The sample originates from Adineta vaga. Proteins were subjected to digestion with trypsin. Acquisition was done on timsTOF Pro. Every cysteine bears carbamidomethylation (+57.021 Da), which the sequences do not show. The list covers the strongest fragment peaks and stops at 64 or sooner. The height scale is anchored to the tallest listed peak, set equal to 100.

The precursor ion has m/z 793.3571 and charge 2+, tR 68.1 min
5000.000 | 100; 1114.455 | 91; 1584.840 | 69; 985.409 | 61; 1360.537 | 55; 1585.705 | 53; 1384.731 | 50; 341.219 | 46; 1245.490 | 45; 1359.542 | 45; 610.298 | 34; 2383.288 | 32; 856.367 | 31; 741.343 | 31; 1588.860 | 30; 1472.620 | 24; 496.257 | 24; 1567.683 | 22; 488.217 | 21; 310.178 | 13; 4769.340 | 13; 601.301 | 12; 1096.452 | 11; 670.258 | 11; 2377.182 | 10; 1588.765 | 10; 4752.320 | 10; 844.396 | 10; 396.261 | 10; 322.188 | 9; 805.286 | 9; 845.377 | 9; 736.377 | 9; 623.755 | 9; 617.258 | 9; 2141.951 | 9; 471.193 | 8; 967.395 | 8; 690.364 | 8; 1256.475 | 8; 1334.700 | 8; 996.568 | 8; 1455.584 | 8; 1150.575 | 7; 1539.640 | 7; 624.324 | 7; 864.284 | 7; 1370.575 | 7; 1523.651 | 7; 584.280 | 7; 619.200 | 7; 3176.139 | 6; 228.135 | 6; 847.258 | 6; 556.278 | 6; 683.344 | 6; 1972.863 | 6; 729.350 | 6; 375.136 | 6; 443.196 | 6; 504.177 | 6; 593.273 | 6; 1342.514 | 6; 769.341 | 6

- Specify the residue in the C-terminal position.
  Lysine (K).

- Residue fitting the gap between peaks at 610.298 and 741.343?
  The gap comes to 131.045. The residue that fits is methionine (M), residue mass 131.040.

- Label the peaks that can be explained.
  y2 +YK 310.178
y3 +W 496.257
y4 +N 610.298
y5 +M 741.343
y6 +D 856.367
y7 +E 985.409
y8 +E 1114.455
y9 +M 1245.490
y10 +N 1359.542
y11 +L 1472.620
b3 +ILN 341.219
b5 +ME 601.301
b7 +ED 845.377
y4-NH3 593.273
y7-H2O 967.395
y8-H2O 1096.452
y10-NH3 1342.514
y11-NH3 1455.584
b5-NH3 584.280
p 1585.705
int(LN) 228.135
int(NME) 375.136
int(LNME) 488.217
int(NMEE) 504.177
y10 isotope 1360.537

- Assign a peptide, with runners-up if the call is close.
  ILNMEEDMNWYK (prob. 99%)

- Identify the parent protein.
  Uncharacterized protein (BJG266_LOCUS19795, A0A815TS34, Adineta steineri), residues 27 to 38.

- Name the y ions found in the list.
  y2, y3, y4, y5, y6, y7, y8, y9, y10 and y11.